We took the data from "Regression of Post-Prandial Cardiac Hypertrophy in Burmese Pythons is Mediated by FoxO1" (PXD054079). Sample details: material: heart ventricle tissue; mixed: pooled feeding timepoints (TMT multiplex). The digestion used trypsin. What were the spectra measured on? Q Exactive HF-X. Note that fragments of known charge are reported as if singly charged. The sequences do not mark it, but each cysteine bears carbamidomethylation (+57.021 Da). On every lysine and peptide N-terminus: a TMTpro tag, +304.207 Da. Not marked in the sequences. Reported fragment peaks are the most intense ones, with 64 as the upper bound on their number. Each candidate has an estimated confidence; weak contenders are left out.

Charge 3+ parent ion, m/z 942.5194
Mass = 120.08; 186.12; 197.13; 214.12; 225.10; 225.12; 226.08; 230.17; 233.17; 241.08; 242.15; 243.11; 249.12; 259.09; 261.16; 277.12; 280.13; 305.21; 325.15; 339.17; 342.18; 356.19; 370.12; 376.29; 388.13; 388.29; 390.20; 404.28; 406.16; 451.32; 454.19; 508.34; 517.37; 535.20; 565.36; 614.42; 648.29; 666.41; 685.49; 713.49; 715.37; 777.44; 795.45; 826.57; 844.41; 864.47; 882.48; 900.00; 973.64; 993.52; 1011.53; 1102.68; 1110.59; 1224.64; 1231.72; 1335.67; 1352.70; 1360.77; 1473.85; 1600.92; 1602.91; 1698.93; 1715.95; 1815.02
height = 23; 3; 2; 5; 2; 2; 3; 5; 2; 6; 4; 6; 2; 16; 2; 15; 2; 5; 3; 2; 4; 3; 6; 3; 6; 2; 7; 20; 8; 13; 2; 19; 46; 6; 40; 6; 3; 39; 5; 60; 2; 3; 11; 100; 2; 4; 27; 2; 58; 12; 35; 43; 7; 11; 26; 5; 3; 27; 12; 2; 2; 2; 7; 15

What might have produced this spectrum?
VLPVLFEEELQNVESETGGK
Reliability: near certain, 99%
Other possibilities: -

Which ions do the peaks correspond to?
120.08 imm(F)
186.12 internal NV-CO
197.13 internal PV
214.12 internal NV
233.17 internal LF-CO
241.08 internal EE-H2O
242.15 internal LQ
243.11 internal QN
249.12 internal FE-CO
259.09 internal EE
261.16 internal LF
277.12 internal FE
305.21 cleaved tag
342.18 internal QNV
356.19 internal LQN
370.12 internal EEE-H2O
376.29 a1
388.13 internal EEE
390.20 internal LFE
404.28 b1
406.16 internal FEE
451.32 y1
508.34 y2
517.37 b2
535.20 internal FEEE
565.36 y3
614.42 b3
666.41 y4
685.49 a4
713.49 b4
715.37 internal PVLFEE
777.44 y5-H2O
795.45 y5
826.57 b5
864.47 y6-H2O
882.48 y6
973.64 b6
993.52 y7-H2O
1011.53 y7
1102.68 b7
1110.59 y8
1224.64 y9
1231.72 b8
1335.67 y10-NH3
1352.70 y10
1360.77 b9
1473.85 b10
1698.93 b12-NH3
1715.95 b12
1815.02 b13

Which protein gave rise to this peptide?
Obscurin-like (LOC103049927, A0A9F5IZZ2), residues 446 to 465.

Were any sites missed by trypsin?
Zero.

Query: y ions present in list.
y1, y2, y3, y4, y5, y6, y7, y8, y9 and y10.

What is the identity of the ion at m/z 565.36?
For m/z 565.36, the assignment is y3: the last 3 residues (GGK), charge 1+.